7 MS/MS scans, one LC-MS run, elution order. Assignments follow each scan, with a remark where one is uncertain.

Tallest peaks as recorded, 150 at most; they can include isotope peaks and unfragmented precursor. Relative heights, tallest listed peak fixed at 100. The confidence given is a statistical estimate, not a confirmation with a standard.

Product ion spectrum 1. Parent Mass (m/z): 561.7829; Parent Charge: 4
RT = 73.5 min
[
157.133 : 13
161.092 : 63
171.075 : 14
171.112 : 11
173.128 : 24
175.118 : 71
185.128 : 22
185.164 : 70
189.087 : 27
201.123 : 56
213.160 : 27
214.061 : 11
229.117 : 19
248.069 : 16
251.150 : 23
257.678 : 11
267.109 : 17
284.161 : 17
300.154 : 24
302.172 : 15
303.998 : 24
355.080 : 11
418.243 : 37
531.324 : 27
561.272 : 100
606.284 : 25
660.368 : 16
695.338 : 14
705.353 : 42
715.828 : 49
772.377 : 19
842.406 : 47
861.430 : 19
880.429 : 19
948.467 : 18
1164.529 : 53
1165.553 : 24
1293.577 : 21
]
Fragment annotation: 157.133 (int. LA-CO); 161.092 (a2); 171.075 (b2-H2O); 171.112 (int. AV); 173.128 (int. SL-CO); 175.118 (y1); 185.128 (int. LA); 185.164 (int. VL-CO); 189.087 (b2); 201.123 (int. SL); 213.160 (int. VL); 229.117 (int. VE); 251.150 (int. LH); 267.109 (int. HE); 284.161 (b3-H2O); 300.154 (int. AVE); 302.172 (b3); 418.243 (y3); 531.324 (y4); 660.368 (y5); 715.828 (y13^2); 772.377 (y14^2); 861.430 (y8); 948.467 (y9); 1164.529 (y11); 1293.577 (y12)
Matches:
1. TSLAVEVLHESESGGSEIKDR isolated at M+1 (confidence 99%)
PTMs: none; Chemical formula: C93H155N27O37; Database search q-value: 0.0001; Protein: Reticulon (RTN3, A0ABI8AGP9); Order taken from the database: T1-S2, A4-V7, S11-E12, G14-S16, K19-D20

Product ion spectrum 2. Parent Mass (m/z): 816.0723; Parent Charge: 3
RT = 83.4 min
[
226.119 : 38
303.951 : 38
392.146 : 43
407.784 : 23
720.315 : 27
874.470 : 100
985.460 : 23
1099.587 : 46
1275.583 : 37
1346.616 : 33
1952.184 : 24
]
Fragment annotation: 226.119 (int. PQ); 874.470 (y8); 1099.587 (y10); 1275.583 (b12); 1346.616 (b13)
Matches:
1. VGIYSPHTAYDAAPQGVNSWLAK isolated at M+1 (confidence 60%)

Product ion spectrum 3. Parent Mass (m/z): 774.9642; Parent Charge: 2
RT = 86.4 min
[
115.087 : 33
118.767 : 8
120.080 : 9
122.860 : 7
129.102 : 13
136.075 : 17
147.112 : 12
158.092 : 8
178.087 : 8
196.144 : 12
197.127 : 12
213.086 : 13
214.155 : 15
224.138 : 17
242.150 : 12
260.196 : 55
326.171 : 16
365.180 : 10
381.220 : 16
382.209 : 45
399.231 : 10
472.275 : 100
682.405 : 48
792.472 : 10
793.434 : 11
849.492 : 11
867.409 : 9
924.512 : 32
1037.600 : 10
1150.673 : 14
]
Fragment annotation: 129.102 (y1-H2O); 147.112 (y1); 213.086 (int. PD); 214.155 (a2); 224.138 (b2-H2O); 242.150 (b2); 260.196 (y2); 326.171 (int. LPD); 381.220 (b3-NH3); 472.275 (y4); 682.405 (y6); 792.472 (y7-H2O); 793.434 (y7-NH3); 849.492 (b7-NH3); 924.512 (y8); 1037.600 (y9); 1150.673 (y10)
Matches:
1. QLRLINQPLPDLK isolated at M+1 (confidence 85%)
2. Q[+0.9840]LRLINQPLPDLK (confidence 15%)
The 1 Da shift has two readings: isotope or deamidation.
PTMs: none; Chemical formula: C70H122N20O19; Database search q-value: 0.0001; Protein: Microtubule-associated protein (MAP2, A0ABI7YUH5); Order taken from the database: Q1-L2, N6-Q7, P8-L9, P10-D11

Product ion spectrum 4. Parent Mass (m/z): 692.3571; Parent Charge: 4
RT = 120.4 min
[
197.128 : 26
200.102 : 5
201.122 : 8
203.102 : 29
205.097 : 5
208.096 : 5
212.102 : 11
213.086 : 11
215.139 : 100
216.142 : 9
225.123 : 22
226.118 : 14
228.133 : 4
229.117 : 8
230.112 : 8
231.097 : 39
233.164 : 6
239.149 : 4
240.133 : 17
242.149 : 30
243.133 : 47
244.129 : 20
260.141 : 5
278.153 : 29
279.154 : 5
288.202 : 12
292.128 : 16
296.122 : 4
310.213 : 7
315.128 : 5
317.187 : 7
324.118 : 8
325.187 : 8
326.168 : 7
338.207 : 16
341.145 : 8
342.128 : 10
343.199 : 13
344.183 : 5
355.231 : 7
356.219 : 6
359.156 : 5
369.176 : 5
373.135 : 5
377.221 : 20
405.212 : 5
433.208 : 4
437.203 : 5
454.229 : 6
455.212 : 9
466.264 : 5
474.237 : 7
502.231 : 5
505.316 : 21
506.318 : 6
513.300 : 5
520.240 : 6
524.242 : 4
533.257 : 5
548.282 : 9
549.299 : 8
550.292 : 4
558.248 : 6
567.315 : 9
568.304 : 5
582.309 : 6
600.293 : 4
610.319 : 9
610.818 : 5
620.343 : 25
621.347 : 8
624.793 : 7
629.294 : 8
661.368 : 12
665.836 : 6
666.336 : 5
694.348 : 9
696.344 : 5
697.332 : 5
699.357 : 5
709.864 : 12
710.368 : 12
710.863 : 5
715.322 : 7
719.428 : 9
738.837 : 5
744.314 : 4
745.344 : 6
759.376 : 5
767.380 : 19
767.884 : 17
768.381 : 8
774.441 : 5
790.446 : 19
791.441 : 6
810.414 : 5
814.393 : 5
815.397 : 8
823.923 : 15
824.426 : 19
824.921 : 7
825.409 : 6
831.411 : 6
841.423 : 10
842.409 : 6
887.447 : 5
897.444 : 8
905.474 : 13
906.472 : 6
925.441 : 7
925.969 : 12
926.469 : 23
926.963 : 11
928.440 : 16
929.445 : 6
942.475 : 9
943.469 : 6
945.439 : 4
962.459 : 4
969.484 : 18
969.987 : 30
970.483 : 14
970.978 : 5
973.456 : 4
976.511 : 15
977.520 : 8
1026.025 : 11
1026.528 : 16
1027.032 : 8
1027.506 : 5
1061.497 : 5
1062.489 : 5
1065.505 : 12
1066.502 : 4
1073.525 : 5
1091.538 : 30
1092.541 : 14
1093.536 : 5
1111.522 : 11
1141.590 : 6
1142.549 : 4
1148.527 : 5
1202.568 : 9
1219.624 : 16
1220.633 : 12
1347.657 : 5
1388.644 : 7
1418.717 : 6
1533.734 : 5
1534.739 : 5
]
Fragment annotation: 200.102 (int. AQ); 201.122 (int. LS); 203.102 (int. TE-CO); 205.097 (int. GF); 212.102 (int. QT-H2O); 213.086 (int. TE-H2O); 215.139 (a2); 216.142 (a2 isotope); 225.123 (b2-H2O); 229.117 (int. LD); 230.112 (int. QT); 231.097 (int. TE); 242.149 (int. LQ); 243.133 (b2); 244.129 (int. KD); 260.141 (y2-H2O); 278.153 (y2); 279.154 (y2 isotope); 292.128 (int. SGF); 315.128 (int. DAQ); 325.187 (int. LQT-H2O); 326.168 (int. TEL-H2O); 338.207 (b3-H2O); 341.145 (int. QTE-H2O); 343.199 (int. LQT); 344.183 (int. TEL); 355.231 (int. LLQ); 356.219 (b3); 359.156 (int. QTE); 373.135 (int. DADA); 377.221 (y3); 405.212 (int. LSGF); 433.208 (int. GFLD); 466.264 (b4-H2O); 474.237 (int. DKVM); 505.316 (y4); 506.318 (y4 isotope); 567.315 (b5-H2O); 610.319 (y11^2); 610.818 (y11^2 isotope); 620.343 (y5); 621.347 (y5 isotope); 665.836 (y12-NH3^2); 666.336 (y12-NH3^2 isotope); 697.332 (b6-NH3); 709.864 (y13^2); 710.368 (y13^2 isotope); 767.380 (y14^2); 767.884 (y14^2 isotope); 768.381 (y14^2 2nd isotope); 790.446 (y7); 810.414 (b7-NH3); 823.923 (y15^2); 824.426 (y15^2 isotope); 824.921 (y15^2 2nd isotope); 841.423 (y23^3); 905.474 (y8); 906.472 (y8 isotope); 925.969 (y17^2); 926.469 (y17^2 isotope); 969.484 (y18^2); 969.987 (y18^2 isotope); 970.483 (y18^2 2nd isotope); 970.978 (y18^2 3rd isotope); 976.511 (y9); 977.520 (y9 isotope); 1026.025 (y19^2); 1026.528 (y19^2 isotope); 1027.032 (y19^2 2nd isotope); 1073.525 (y10-H2O); 1091.538 (y10); 1092.541 (y10 isotope); 1093.536 (y10 2nd isotope); 1219.624 (y11); 1220.633 (y11 isotope); 1418.717 (y13)
Matches:
1. ELLQTELSGFLDAQKDADAVDKVMK isolated at M+2 (confidence 99%)
PTMs: none; Chemical formula: C120H198N30O42S; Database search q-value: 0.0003; Protein: Protein S100-A1 (S100A1, A0ABI7WT76); Order taken from the database: E1-L2, Q4-E6, G9-F10, A13-Q14, A19-V20, M24-K25

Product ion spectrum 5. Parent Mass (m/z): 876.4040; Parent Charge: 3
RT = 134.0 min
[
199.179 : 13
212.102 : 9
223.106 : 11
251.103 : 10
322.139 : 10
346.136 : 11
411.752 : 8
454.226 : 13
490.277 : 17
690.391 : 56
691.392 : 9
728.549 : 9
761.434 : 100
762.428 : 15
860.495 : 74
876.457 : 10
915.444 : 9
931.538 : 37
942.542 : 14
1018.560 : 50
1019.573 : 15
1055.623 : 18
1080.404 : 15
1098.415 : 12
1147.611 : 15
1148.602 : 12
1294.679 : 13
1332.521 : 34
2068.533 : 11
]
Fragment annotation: 223.106 (int. SY-CO); 251.103 (int. SY); 322.139 (int. SYA); 490.277 (y4); 690.391 (y6); 691.392 (y6 isotope); 761.434 (y7); 860.495 (y8); 915.444 (y18-NH3^2); 931.538 (y9); 1018.560 (y10); 1080.404 (b10-H2O); 1098.415 (b10); 1147.611 (y11); 1294.679 (y12); 1332.521 (b12)
Matches:
1. YNYHSDSSGSYAFESAVATVMALR isolated at M+1 (confidence 90%)
PTMs: none; Chemical formula: C115H168N30O39S; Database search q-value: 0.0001; Protein: Alanine--tRNA ligase (AARS1, A0ABI7WAV0); Order taken from the database: Y1-S10, Y11-A12, T19-V20, M21-R24

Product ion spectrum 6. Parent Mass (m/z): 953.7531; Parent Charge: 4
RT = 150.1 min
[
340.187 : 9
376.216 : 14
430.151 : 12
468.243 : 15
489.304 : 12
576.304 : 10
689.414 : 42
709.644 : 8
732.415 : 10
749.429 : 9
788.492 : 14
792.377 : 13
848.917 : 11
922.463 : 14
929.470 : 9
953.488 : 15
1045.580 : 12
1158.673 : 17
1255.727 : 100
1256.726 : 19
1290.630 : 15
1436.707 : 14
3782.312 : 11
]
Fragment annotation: 340.187 (int. PLE); 376.216 (y3); 468.243 (int. PLEQ); 489.304 (y4); 689.414 (y6); 788.492 (y7); 792.377 (b14^2); 848.917 (b15^2); 922.463 (b16^2); 1045.580 (y9); 1158.673 (y10); 1255.727 (y11); 1256.726 (y11 isotope); 1436.707 (b13)
Matches:
1. DSEDVHSLKNPTLFIFAENDAVIPLEQVSLLTQK isolated at M+1 (confidence 80%)
2. DSEDVHSLKNPTLFIFAEN[+0.9840]DAVIPLEQVSLLTQK (confidence 10%)
The 1 Da shift has two readings: isotope or deamidation.
Protein: Carboxymethylenebutenolidase homolog (CMBL, A0ABI7ZC23)

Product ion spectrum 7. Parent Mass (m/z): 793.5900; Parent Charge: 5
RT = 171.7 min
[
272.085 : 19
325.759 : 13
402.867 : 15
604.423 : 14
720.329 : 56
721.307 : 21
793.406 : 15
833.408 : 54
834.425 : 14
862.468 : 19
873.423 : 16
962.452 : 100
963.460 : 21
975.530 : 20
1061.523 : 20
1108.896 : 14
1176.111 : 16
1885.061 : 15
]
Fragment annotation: 720.329 (b6); 833.408 (b7); 862.468 (y8); 962.452 (b8); 963.460 (b8 isotope); 1061.523 (b9)
Matches:
1. DGRDYIIEVMDSSMPLIGEHVEEDKQLMADLVVSK isolated at M+2 (confidence 35%)
2. DGRDYIIEVMDSSMPLIGEHVEEDKQ[+0.9840]LMADLVVSK isolated at M+1 (confidence 25%)
The 1 Da shift has two readings: isotope or deamidation.

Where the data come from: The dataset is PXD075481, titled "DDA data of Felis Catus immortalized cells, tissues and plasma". Sample: Felis catus. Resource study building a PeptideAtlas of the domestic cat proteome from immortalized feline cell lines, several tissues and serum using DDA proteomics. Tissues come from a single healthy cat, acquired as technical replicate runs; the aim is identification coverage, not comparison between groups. Recorded for this sample: material: brain tissue; health: healthy. The proteins had been digested by trypsin. How were the spectra acquired? On Q Exactive HF, using HCD.